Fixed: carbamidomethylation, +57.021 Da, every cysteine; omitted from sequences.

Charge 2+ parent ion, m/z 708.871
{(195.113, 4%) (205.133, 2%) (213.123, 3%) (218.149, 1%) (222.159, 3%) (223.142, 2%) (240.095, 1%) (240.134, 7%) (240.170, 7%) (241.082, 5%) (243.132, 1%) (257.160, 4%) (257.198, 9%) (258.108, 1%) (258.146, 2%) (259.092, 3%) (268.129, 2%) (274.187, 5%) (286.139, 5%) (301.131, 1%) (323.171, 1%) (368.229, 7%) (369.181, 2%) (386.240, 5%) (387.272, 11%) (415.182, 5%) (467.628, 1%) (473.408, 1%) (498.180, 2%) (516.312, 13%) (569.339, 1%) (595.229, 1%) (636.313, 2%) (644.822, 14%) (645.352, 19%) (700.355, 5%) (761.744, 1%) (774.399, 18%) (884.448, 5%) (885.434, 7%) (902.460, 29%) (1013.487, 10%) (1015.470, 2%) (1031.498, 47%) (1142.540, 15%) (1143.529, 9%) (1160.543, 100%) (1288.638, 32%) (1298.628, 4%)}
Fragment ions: 240.134 (KE-H2O internal), 240.170 (b2-NH3), 241.082 (EE-H2O internal), 243.132 (EL internal), 257.160 (y2-NH3), 257.198 (b2), 258.108 (EQ internal), 258.146 (KE internal), 259.092 (EE internal), 274.187 (y2), 368.229 (b3-H2O), 386.240 (b3), 387.272 (y3), 516.312 (y4), 636.313 (y10-NH3++), 644.822 (y10++), 645.352 (y5), 700.355 (p-NH3++), 774.399 (y6), 884.448 (y7-H2O), 885.434 (y7-NH3), 902.460 (y7), 1013.487 (y8-H2O), 1031.498 (y8), 1142.540 (y9-H2O), 1160.543 (y9), 1288.638 (y10)
Top candidate: KKEEQEEELVR
P(correct): 99%
Modified residues: none; Theoretical neutral mass: 1415.7256 Da; Intensity explained: 88%; Backbone bonds with an ion: 9 of 10; Protein: Dynein heavy chain, cytoplasmic (LMXM_25_0980, E9AXH6); Taxon: Leishmania mexicana

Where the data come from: Sample species: Leishmania mexicana MHOM/GT/2001/U1103. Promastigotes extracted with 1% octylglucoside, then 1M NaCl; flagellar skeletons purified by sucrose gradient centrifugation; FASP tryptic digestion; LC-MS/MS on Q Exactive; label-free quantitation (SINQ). Experimental condition: strain: MHOM/GT/2001/U1103 Cas9 T7; material: flagellar skeletons (axonemes) of promastigotes; genotype: parental (Cas9 T7); extract: detergent- and salt-insoluble flagellar skeleton fraction. Proteolytic enzyme: trypsin. Acquisition: HCD on Q Exactive.